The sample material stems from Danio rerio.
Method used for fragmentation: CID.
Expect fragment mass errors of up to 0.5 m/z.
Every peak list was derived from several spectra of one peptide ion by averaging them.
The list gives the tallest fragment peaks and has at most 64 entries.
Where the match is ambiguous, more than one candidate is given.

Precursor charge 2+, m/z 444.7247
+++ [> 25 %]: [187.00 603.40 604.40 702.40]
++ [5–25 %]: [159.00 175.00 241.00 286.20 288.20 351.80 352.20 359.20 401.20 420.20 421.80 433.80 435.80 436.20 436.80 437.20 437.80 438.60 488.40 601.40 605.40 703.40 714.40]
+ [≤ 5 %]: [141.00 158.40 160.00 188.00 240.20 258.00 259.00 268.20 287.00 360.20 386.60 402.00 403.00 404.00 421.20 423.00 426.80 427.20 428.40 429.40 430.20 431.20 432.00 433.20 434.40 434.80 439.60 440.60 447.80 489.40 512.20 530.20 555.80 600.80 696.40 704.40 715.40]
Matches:
1. DAVDEALR 0.99
PTMs: none | Theoretical neutral mass: 887.4349 Da | Matched intensity: 67% | Stretches of unproven order: D1-A2
What each peak is: 159.00 [a2], 175.00 [y1], 187.00 [b2], 268.20 [b3-18], 286.20 [b3], 288.20 [y2], 351.80 [y6^2+], 359.20 [y3], 360.20 [y3 isotope], 401.20 [b4], 435.80 [parent-18^2+], 488.40 [y4], 489.40 [y4 isotope], 512.20 [b5-18], 530.20 [b5], 601.40 [b6], 603.40 [y5], 604.40 [y5 isotope], 696.40 [b7-18], 702.40 [y6], 703.40 [y6 isotope], 714.40 [b7], 715.40 [b7 isotope]